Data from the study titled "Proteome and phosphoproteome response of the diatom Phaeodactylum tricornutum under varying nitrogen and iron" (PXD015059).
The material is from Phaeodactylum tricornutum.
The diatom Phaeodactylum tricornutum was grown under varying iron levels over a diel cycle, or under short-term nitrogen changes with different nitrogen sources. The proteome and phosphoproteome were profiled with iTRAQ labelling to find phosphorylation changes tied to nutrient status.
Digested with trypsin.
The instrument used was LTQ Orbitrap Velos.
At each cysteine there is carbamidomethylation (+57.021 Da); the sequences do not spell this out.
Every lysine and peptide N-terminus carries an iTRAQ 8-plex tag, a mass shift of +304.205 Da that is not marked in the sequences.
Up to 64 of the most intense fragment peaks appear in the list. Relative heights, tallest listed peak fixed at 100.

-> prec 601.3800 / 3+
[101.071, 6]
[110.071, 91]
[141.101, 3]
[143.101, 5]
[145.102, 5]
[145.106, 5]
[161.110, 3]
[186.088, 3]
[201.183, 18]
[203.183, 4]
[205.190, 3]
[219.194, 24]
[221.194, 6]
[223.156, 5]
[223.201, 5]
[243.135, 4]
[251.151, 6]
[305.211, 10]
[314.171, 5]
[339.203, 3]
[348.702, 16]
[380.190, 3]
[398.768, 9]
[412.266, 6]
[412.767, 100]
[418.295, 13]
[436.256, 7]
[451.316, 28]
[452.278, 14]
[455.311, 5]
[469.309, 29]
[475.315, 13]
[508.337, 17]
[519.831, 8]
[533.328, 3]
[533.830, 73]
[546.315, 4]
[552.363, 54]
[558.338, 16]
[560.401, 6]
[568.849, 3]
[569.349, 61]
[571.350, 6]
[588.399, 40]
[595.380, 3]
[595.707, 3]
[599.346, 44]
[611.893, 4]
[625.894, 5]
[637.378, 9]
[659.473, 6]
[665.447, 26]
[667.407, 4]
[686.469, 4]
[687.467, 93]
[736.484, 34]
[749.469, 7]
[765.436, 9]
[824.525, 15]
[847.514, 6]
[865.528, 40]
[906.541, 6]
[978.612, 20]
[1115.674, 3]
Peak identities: 110.071 [imm. H]; 223.156 [internal HL-CO]; 243.135 [internal LE]; 251.151 [internal HL]; 305.211 [whole tag]; 314.171 [internal LEA]; 380.190 [internal HLE]; 412.767 [b5++]; 418.295 [b1+]; 451.316 [y1+]; 469.309 [b6++]; 475.315 [b2+]; 533.830 [b7++]; 552.363 [y2+]; 558.338 [y7++]; 560.401 [a3+]; 569.349 [b8++]; 588.399 [b3+]; 595.380 [prec-H2O+++]; 595.707 [prec-NH3+++]; 625.894 [b9++]; 659.473 [a4+]; 665.447 [y3+]; 667.407 [b10-H2O++]; 687.467 [b4+]; 736.484 [y4+]; 824.525 [b5+]; 847.514 [y5-H2O+]; 865.528 [y5+]; 978.612 [y6+]; 1115.674 [y7+]
Proposed peptides:
#1 IGLVHLEAITK | very high, 99%
PTMs: only the fixed ones | Elemental formula: C69[13C]14H144N20[15N]2O21 | Theoretical neutral mass: 1801.1287 Da | Matched intensity: 75% | Protein's organism: Phaeodactylum tricornutum | Stretches of unproven order: none